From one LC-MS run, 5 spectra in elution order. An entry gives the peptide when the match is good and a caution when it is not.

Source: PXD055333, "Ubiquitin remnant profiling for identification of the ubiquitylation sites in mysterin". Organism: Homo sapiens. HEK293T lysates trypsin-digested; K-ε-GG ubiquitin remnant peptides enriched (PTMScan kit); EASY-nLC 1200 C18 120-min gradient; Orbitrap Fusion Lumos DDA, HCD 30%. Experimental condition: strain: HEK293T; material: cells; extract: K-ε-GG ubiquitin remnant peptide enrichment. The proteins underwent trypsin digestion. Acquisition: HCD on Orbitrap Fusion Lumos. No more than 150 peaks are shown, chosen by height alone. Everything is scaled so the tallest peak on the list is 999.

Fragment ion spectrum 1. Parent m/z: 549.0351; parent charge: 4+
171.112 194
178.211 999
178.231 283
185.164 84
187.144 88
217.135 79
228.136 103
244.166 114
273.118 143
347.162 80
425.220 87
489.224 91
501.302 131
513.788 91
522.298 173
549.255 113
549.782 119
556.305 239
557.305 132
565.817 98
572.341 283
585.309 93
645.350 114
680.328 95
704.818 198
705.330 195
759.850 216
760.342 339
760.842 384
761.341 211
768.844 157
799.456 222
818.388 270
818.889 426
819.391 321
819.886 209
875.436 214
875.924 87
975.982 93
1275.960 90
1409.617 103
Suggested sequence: YPVESSK[GG]SASPFNLAEKPK - 90%
Molecular formula: C98H153N25O32
Error: -0.0 ppm
Labelled peaks: y_2 244.166, y_4 501.302, y_9-NH3^2 513.788, y_9^2 522.298, y_10^2 565.817, y_5 572.341

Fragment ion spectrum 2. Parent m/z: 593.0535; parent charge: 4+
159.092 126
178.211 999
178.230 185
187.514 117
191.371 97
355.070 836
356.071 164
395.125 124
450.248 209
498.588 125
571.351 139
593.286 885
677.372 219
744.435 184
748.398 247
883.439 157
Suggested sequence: QNLFTTWSHHLQQANIQFR - 90%
Molecular formula: C107H157N33O29
Error: +1.0 ppm
Labelled peaks: immonium W 159.092, y_3 450.248, b_12^3 498.588, y_5 677.372, y_6 748.398, y_14^2 883.439

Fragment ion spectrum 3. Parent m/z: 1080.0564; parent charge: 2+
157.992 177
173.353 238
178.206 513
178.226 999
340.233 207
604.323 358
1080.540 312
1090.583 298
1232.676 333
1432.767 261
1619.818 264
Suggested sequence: IVQAEGEAEAAK[GG]MLGEALSK - 60%; something unlisted - 40%
Labelled peaks: y_6 604.323, y_9 1090.583, y_11 1232.676, y_13 1432.767

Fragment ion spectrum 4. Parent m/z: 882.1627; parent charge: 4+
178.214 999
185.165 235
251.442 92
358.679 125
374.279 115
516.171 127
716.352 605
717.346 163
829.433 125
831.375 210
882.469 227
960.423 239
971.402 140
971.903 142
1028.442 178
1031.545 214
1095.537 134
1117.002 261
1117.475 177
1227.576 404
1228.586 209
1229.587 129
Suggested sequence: VLSDVDAFIAYVGTDQK[GG]SC[Carbamidomethyl]DPGLEDPC[Carbamidomethyl]GLNR - 60%; something unlisted - 40%
Labelled peaks: a_2 185.165, y_6^2 358.679, y_6 716.352, y_7 831.375, y_8 960.423, b_10 1031.545, y_19^2 1117.002, y_11 1227.576, y_11 M+1 1228.586, y_11 M+2 1229.587

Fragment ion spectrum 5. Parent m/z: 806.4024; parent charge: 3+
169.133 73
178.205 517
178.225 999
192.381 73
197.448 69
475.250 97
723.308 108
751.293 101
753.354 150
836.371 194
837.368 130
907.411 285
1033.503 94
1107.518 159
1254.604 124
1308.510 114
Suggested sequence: [Gln->pyro-Glu]-QVEGK[GG]NPVTIFSLATNEMWR - 90%
Molecular formula: C107H165N29O33S
Error: +0.3 ppm
Labelled peaks: b_8^2 475.250, b_6 753.354, y_6 836.371, y_6 M+1 837.368, y_7 907.411, b_9-NH3 1033.503, y_9 1107.518, y_10 1254.604